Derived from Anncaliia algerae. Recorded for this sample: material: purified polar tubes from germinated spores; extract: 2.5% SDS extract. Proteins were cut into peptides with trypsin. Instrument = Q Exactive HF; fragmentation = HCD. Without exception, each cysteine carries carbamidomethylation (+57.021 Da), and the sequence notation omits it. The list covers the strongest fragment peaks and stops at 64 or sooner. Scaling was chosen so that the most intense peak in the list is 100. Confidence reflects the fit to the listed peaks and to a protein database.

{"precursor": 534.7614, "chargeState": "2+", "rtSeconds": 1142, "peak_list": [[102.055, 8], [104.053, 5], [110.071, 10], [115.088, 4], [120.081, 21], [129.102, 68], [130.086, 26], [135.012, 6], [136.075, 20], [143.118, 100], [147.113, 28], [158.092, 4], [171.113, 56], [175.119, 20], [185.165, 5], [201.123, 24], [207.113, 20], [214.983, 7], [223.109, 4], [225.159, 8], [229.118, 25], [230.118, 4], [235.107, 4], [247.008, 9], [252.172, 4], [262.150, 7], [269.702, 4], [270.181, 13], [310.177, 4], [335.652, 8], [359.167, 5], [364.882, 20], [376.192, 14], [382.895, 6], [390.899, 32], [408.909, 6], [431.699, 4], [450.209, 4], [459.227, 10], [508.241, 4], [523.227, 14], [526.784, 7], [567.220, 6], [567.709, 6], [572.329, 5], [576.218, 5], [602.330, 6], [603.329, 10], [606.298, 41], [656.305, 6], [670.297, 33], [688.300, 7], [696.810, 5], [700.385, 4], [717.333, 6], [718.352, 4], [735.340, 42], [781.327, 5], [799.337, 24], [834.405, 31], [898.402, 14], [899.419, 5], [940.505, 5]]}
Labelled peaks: y1+ +R at 175.12 | y2+ +S at 262.15 | y3+ +N at 376.19 | y4+ +M(+15.99) at 523.23 | y5+ +F at 670.30 | y5++ at 335.65 | y6+ +E at 799.34 | y7+ +V at 898.40 | b2+ +GI at 171.11 | b3+ +V at 270.18 | y1-NH3+ at 158.09 | y3-NH3+ at 359.17 | y4-CH4SO+ at 459.23 | y5-CH4SO+ at 606.30 | y6-CH4SO+ at 735.34 | y6-H2O+ at 781.33 | y7-CH4SO+ at 834.41 | b3-H2O+ at 252.17 | a2+ at 143.12 | imm E at 102.06 | imm M at 104.05 | imm F at 120.08
Proposed sequence: GIVEFM(+15.99)NSR 0.99
Modifications: oxidation on M6 | Chemical formula: C45H73N13O15S | Monoisotopic mass: 1067.5070 Da | Precursor mass error: +1.2 ppm | Explained intensity: 52% | Bonds covered: 7 of 8 | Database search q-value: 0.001 | From protein: Ferritin (H312_00969, A0A059F379) | Position in protein: 60-68 | Observed mass: 1067.508 Da | Residues the ladder does not order: G1-I2